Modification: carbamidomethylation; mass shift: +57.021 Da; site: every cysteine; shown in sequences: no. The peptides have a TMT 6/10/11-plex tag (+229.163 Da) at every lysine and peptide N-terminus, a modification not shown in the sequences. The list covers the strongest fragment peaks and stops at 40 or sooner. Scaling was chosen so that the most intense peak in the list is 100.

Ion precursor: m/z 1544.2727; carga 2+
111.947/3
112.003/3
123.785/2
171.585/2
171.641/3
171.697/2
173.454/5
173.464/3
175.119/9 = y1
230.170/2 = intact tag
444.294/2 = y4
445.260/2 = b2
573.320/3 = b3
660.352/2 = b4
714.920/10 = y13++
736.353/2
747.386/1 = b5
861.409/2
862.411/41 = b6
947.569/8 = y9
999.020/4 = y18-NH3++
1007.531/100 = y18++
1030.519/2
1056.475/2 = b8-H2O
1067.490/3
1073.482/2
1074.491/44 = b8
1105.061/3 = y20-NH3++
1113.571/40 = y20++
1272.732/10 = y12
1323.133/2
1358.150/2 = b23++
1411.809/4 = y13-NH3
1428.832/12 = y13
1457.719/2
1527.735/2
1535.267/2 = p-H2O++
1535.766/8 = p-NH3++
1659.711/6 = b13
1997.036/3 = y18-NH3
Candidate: SQQSSDPDPNCVDRPVEGYLAVAVVR
ID confidence: 90%
Also possible: none found
Modified residues: only the fixed ones
Chemical formula: C128[13C]4H212N37[15N]O45S
Error: +0.5 ppm
Intensity explained: 89%
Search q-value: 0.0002
Taxon: Homo sapiens
Residues the ladder does not order: S1-Q2, P7-D8, P9-D13, P15-E17, G18-V22

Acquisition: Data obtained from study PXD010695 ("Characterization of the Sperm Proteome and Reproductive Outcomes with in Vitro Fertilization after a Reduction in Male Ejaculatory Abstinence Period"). The sample was prepared from Homo sapiens. Recorded for this sample: material: sperm from semen; clinical group: normal. Proteins were digested with trypsin. Instrument: Orbitrap Fusion; fragmentation: HCD.